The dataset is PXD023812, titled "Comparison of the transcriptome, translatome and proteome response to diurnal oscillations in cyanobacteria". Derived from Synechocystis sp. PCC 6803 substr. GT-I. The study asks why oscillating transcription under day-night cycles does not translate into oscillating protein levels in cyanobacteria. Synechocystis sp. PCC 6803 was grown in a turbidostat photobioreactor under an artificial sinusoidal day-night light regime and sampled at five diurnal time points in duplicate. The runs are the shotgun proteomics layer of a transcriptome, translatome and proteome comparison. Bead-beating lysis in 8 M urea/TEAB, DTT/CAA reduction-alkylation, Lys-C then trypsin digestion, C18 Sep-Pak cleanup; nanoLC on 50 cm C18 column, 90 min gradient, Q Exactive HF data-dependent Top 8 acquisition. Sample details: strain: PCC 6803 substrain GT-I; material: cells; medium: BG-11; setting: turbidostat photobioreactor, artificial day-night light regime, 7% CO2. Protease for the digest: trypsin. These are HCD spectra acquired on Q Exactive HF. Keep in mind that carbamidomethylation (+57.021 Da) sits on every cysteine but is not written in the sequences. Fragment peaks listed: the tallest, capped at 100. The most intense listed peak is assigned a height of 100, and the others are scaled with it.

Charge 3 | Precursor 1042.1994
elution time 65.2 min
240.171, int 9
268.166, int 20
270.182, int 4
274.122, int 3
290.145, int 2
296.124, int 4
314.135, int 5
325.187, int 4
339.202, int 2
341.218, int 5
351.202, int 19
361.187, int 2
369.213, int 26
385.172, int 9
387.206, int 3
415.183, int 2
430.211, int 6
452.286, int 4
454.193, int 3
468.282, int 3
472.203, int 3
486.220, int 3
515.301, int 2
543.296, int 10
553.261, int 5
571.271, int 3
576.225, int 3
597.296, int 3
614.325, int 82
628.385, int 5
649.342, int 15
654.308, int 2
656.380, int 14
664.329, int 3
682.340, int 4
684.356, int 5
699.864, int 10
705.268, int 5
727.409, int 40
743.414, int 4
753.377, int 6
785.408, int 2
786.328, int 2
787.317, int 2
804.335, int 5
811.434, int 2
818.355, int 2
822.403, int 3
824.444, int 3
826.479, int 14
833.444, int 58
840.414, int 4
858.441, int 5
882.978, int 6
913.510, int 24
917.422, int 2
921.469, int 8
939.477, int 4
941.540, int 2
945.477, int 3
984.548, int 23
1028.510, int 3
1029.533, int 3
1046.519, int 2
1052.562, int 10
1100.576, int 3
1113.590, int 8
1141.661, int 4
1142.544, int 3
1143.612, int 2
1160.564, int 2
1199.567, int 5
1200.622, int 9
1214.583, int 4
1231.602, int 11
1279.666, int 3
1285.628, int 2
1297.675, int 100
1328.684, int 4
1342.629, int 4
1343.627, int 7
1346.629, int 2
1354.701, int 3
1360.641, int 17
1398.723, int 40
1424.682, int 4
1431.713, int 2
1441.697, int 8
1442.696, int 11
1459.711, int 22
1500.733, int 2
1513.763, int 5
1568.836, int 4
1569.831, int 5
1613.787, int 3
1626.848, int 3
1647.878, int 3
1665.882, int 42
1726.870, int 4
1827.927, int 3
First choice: GVLCLLSDSTNAEVPGITPSEASVIPNLDR
Reliability: 99%
Alternative assignments: -
Chemical formula: C133H222N36O48S
Calculated mass: 3123.5758 Da
Error: +0.2 ppm
Share of listed intensity explained: 81%
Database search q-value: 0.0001
Protein's organism: Synechocystis sp.
Neutral mass: 3123.576 Da
Order taken from the database: G1-L3, P26-L28, D29-R30
Ion assignments: y2 290.145 | y5 614.325 | y6 727.409 | y7 826.479 | y8 913.510 | y9 984.548 | y10 1113.590 | y11 1200.622 | y12 1297.675 | y12(2+) 649.342 | y13 1398.723 | y13(2+) 699.864 | y15 1568.836 | y16 1665.882 | y16(2+) 833.444 | y17(2+) 882.978 | b3 270.182 | b4 430.211 | b5 543.296 | b6 656.380 | b7 743.414 | b8 858.441 | b9 945.477 | b10 1046.519 | b11 1160.564 | b12 1231.602 | b13 1360.641 | b14 1459.711 | b16 1613.787 | b17 1726.870 | b18 1827.927 | y5-17 597.296 | y12-18 1279.666 | y16-18 1647.878 | y16-18(2+) 824.444 | b10-18 1028.510 | b11-18 1142.544 | b12-17 1214.583 | b13-18 1342.629 | b13-17 1343.627 | b14-18 1441.697 | b14-17 1442.696 | a5 515.301 | a6 628.385 | a14 1431.713 | int. PGI 268.166 | int. LC 274.122 | int. PSE-18 296.124 | int. PSE 314.135 | int. IPN 325.187 | int. PGIT 369.213 | int. PSEA 385.172 | int. LCL 387.206 | int. TPSE 415.183 | int. PSEAS 472.203 | int. PSEASV 571.271 | y15 iso1 1569.831